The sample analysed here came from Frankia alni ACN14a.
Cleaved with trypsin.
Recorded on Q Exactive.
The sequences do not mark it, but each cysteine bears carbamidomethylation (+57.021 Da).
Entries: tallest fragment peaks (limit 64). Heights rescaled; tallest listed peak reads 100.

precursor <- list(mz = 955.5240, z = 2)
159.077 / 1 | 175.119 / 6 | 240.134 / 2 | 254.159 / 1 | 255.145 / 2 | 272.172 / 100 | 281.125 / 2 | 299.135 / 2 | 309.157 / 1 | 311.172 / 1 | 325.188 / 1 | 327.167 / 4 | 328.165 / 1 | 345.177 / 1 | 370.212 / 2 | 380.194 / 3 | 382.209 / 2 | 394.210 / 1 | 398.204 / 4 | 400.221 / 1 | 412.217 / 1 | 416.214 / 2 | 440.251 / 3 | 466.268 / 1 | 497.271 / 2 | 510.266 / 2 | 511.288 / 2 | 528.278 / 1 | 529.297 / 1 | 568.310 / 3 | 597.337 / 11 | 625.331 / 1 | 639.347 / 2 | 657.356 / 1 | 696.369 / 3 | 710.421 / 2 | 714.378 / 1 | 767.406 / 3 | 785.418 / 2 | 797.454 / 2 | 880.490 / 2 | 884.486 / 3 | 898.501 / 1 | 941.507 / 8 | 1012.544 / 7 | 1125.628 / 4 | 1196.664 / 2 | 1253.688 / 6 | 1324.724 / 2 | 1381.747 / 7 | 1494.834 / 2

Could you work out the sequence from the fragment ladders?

Given a precursor m/z of 955.5240 and a charge of 2+, the neutral mass equals 1909.033 Da.

The y ions, taken from the C-terminus, build up from water plus a proton (19.018):
y1 175.119: +156.101 = R
y2 272.172: +97.053 = P
y 597.337: +325.165 = an open gap
y 710.421: +113.084 = L/I
y 797.454: +87.033 = S
y 884.486: +87.032 = S
y 941.507: +57.021 = G
y 1012.544: +71.037 = A
y 1125.628: +113.084 = L/I
y 1196.664: +71.036 = A
y 1253.688: +57.024 = G
y 1324.724: +71.036 = A
y 1381.747: +57.023 = G
y 1494.834: +113.087 = L/I
What remains between the final y ion and the whole peptide (MH+)? 415.21 = an open gap

From a start of one proton (1.007), the b ions read from the N-terminal end:
b2 159.077: +158.070 = maybe A + S, or G + T; order not shown
b4 345.177: +186.100 = maybe S + V; order not shown
b5 416.214: +71.037 = A
b6 529.297: +113.083 = L/I
b 657.356: +128.059 = maybe Q, or A + G; order not shown
b 714.378: +57.022 = G
b 785.418: +71.040 = A
b 898.501: +113.083 = L/I

That gives <158.070><186.100>ALGAGALAGSSL<325.165>PR; these steps do not settle the rest. I and L are not distinguished.

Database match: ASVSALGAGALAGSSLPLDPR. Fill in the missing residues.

AS accounts for the 158.070 gap (calc. 158.069).
VS accounts for the 186.100 gap (calc. 186.100).
PLD accounts for the 325.165 gap (calc. 325.164).
Peptide mass: 1909.027 Da (calculated).

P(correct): 99%
Assigned peaks: 175.119 (y1) | 272.172 (y2) | 597.337 (y5) | 710.421 (y6) | 797.454 (y7) | 884.486 (y8) | 941.507 (y9) | 1012.544 (y10) | 1125.628 (y11) | 1196.664 (y12) | 1253.688 (y13) | 1324.724 (y14) | 1381.747 (y15) | 1494.834 (y16) | 159.077 (b2) | 345.177 (b4) | 416.214 (b5) | 529.297 (b6) | 657.356 (b8) | 714.378 (b9) | 785.418 (b10) | 898.501 (b11) | 254.159 (y2-H2O) | 255.145 (y2-NH3) | 240.134 (b3-H2O) | 327.167 (b4-H2O) | 398.204 (b5-H2O) | 511.288 (b6-H2O) | 568.310 (b7-H2O) | 639.347 (b8-H2O) | 696.369 (b9-H2O) | 767.406 (b10-H2O) | 880.490 (b11-H2O)